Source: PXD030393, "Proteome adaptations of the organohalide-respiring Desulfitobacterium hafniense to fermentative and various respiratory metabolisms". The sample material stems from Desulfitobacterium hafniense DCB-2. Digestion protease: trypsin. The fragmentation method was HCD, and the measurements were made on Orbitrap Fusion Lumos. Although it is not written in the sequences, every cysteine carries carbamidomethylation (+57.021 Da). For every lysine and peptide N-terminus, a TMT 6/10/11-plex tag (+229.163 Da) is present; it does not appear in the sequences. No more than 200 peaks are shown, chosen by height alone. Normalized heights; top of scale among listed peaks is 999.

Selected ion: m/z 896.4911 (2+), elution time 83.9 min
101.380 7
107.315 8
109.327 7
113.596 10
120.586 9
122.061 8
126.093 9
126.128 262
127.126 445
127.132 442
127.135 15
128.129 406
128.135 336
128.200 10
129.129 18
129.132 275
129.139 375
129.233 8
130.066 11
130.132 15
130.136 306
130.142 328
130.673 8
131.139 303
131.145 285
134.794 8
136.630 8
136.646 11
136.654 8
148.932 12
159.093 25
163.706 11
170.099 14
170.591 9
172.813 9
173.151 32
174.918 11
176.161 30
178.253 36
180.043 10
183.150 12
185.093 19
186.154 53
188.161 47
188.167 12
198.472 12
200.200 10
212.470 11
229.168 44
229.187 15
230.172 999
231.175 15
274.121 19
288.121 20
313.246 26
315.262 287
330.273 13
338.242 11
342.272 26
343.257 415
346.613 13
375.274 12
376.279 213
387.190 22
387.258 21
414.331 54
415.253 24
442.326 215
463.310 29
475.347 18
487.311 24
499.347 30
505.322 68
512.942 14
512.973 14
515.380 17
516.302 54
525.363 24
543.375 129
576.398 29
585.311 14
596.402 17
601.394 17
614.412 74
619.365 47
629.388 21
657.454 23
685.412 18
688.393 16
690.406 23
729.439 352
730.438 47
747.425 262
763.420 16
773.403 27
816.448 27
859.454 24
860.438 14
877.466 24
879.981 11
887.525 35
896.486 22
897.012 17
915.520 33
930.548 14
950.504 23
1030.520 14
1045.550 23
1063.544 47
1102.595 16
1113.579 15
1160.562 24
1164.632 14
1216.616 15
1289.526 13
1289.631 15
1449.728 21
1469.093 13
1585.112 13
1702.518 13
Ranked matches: no confident match
Observed mass: 1790.968 Da